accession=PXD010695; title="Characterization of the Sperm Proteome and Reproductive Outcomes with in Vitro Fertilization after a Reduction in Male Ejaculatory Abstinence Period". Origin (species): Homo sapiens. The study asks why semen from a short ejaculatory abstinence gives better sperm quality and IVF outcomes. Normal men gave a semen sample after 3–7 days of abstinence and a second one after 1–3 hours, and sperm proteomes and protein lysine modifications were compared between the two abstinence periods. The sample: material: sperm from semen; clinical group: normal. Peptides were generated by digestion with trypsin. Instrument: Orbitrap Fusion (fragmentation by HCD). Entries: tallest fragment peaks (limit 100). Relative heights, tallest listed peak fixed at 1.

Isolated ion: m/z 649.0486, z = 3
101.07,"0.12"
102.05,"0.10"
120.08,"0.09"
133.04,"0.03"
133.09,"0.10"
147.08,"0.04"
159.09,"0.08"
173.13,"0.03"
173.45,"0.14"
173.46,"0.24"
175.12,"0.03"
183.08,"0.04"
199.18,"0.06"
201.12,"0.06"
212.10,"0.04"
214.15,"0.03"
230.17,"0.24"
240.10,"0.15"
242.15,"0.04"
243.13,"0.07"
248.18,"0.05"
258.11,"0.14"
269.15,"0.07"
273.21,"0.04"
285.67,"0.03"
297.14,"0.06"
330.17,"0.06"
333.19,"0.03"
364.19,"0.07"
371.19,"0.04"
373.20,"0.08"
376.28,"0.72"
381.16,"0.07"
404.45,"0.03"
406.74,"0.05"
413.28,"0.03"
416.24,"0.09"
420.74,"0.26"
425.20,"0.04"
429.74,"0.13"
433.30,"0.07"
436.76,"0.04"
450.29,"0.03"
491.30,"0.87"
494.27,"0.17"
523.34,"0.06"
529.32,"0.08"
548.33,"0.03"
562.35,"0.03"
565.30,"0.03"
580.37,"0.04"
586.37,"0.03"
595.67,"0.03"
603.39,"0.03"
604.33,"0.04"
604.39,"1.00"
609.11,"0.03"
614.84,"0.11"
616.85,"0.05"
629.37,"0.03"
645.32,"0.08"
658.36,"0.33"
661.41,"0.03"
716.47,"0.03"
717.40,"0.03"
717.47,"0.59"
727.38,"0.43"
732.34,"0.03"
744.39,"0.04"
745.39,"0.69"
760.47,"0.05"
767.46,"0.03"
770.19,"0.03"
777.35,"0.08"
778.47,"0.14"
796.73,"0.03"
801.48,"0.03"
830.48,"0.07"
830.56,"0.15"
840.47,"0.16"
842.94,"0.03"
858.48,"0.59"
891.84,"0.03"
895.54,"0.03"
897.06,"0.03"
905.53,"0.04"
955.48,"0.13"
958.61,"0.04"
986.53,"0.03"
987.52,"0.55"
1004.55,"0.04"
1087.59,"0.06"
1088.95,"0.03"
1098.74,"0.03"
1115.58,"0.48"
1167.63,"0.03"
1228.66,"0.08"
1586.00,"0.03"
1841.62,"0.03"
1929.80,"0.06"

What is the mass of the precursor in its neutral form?
1944.124 Da = 3 × (m/z − 1.00728).

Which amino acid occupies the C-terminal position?
The residue is lysine (K).

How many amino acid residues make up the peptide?
A total of 13 residues.

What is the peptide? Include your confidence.
(+229.16)-ADIESLEQLLLDK(+229.16) (99%)

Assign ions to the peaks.
376.28 -> y1 | 491.30 -> y2 | 604.39 -> y3 | 717.47 -> y4 | 830.56 -> y5 | 958.61 -> y6 | 416.24 -> b2 | 529.32 -> b3 | 658.36 -> b4 | 745.39 -> b5 | 858.48 -> b6 | 987.52 -> b7 | 1115.58 -> b8 | 1228.66 -> b9 | 586.37 -> y3-H2O | 727.38 -> b5-H2O | 840.47 -> b6-H2O | 273.21 -> a1 | 717.40 -> a5 | 830.48 -> a6 | 1087.59 -> a8 | 173.13 -> SL-CO internal | 201.12 -> SL internal | 214.15 -> QL-CO internal | 240.10 -> EQ-H2O internal | 242.15 -> QL internal | 243.13 -> IE internal | 258.11 -> EQ internal | 330.17 -> IES internal | 371.19 -> LEQ internal | 101.07 -> immonium Q | 102.05 -> immonium E | 230.17 -> tag ion

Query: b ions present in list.
b2, b3, b4, b5, b6, b7, b8 and b9.

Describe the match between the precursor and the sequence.
The calculated m/z is 649.0468, so the error is +2.8 ppm.